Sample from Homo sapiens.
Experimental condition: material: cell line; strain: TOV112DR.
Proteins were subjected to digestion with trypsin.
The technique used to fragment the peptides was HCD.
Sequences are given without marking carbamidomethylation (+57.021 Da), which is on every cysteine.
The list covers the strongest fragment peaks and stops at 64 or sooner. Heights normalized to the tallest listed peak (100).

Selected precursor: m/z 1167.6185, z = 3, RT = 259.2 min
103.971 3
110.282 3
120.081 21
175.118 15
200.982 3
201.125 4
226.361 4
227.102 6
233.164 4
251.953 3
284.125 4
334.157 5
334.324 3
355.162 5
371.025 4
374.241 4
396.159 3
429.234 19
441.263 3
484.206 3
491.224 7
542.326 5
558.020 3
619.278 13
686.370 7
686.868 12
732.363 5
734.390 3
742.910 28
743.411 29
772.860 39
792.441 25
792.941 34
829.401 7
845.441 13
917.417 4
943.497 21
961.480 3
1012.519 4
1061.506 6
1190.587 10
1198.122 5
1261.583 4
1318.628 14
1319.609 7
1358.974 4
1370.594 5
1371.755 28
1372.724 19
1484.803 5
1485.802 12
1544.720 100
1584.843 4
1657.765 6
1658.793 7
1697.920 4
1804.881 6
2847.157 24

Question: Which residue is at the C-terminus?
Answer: Arginine (R)

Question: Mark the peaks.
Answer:
ion	m/z
y1 +R	175.12
y4 +NSD	491.22
y5 +Q	619.28
y6 +L	732.36
y7 +L	845.44
y9 +TD	1061.51
y10 +E	1190.59
y11 +A	1261.58
y12 +G	1318.63
y14 +PE	1544.72
y14++	772.86
y15++ +L	829.40
y16 +F	1804.88
b2 +WF	334.16
b8	943.50
b12	1371.76
b13 +L	1484.80
b9-H2O	1012.52
internal-PE	227.10
internal-PEG	284.13
internal-PEGA	355.16
internal-LFL	374.24
internal-SLLD	429.23
internal-PEGAE	484.21
immonium F	120.08

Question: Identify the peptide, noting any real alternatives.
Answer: WFTGPQLISLLDLVLFLPEGAETDLLQNSDR
Posterior probability: 99%
Alternatives: nothing close

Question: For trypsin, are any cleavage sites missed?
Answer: The peptide contains none.

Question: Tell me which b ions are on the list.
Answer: b2, b8, b12 and b13.

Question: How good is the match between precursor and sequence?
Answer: Theoretical m/z 1167.6152; mass error +2.8 ppm.

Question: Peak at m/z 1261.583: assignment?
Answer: It is y11 at m/z 1261.583: the last 11 residues (AETDLLQNSDR), charge 1+.